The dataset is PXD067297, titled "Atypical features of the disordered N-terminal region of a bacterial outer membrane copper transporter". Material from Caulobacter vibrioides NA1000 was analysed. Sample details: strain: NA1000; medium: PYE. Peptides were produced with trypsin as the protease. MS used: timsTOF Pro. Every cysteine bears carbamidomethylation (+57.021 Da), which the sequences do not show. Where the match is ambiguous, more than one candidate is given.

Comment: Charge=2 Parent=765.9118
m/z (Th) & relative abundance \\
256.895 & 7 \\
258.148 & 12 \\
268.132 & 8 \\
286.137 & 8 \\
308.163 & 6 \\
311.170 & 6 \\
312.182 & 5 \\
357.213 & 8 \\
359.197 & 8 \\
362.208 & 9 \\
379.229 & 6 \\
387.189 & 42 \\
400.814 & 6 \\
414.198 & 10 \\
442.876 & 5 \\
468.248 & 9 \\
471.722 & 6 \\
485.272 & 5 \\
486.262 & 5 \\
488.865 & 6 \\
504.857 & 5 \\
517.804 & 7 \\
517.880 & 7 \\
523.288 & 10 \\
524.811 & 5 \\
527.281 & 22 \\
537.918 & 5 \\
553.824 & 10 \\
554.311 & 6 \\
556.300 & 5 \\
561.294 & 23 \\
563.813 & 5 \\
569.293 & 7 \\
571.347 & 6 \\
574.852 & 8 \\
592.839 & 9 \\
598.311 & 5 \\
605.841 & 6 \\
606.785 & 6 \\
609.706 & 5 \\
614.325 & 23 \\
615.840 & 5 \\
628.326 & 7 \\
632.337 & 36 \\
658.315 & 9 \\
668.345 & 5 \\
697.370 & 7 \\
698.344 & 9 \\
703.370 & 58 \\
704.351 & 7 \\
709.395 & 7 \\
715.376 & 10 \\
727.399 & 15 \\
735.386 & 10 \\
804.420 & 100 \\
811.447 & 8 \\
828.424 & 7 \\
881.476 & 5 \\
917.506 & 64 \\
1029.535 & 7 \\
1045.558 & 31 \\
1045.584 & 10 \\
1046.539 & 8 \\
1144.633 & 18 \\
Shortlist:
- TVGEVQITAAGAAGSAK, 0.99
Modifications: none
Molecular formula: C64H111N19O24
Theoretical neutral mass: 1529.8049 Da
Precursor mass error: +2.7 ppm
Bond coverage: 10 of 16
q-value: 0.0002
Source protein: TonB-dependent receptor (CCNA_01859, A0A0H3C8C8)
Measured neutral mass: 1529.809 Da
Cleavage: one end was not made by the enzyme
Fragment matches: 362.208: y4; 561.294: y7; 632.337: y8; 703.370: y9; 804.420: y10; 917.506: y11; 1045.558: y12; 523.288: y12^2; 1144.633: y13; 715.376: y16^2; 258.148: b3; 387.189: b4; 486.262: b5; 614.325: b6; 727.399: b7; 308.163: y8-NH3^2; 563.813: y13-H2O^2; 628.326: y14-H2O^2; 468.248: b5-H2O; 709.395: b7-H2O; 881.476: b9-H2O; 357.213: int(ITAA); 414.198: int(GEVQ)